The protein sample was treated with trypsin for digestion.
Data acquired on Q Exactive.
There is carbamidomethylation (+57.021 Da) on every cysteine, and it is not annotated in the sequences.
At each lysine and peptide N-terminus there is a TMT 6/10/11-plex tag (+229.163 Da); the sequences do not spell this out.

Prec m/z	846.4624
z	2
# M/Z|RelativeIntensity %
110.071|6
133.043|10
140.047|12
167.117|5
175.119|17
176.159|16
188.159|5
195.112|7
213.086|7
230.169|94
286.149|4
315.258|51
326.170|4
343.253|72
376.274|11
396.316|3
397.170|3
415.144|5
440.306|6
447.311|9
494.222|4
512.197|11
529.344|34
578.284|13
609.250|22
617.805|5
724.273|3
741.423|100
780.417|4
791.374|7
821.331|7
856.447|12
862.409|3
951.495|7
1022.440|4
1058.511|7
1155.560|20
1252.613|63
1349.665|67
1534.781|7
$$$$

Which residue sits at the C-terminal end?
Arginine (R)

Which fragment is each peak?
| m/z | ion |
|---|---|
| 175.119 | y1 +R |
| 529.344 | y4 +IIQ |
| 741.423 | y6 +PD |
| 856.447 | y7 +D |
| 1058.511 | y9 +SD |
| 1155.560 | y10 +P |
| 578.284 | y10++ |
| 1252.613 | y11 +P |
| 1349.665 | y12 +P |
| 343.253 | b1 +L |
| 440.306 | b2 +P |
| 951.495 | b7 |
| 286.149 | y2-NH3 |
| 617.805 | y11-H2O++ |
| 315.258 | a1 |
| 167.117 | internal PP-CO |
| 195.112 | internal PP |
| 213.086 | internal DP |
| 326.170 | internal PDI |
| 397.170 | internal PPSD |
| 415.144 | internal PSDD |
| 494.222 | internal PPPSD |
| 512.197 | internal PPSDD |
| 609.250 | internal PPPSDD |
| 230.169 | intact tag |

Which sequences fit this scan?
LPPPSDDPDIIQR
Probability correct: 99%
Alternatives: none close

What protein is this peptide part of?
Guanylate-binding protein (NEMVEDRAFT_v1g200212, A7RPM0), residues 137 to 149.

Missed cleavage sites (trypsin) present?
It has none.

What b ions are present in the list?
b1, b2 and b7.

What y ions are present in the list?
y1, y4, y6, y7, y9, y10, y11 and y12.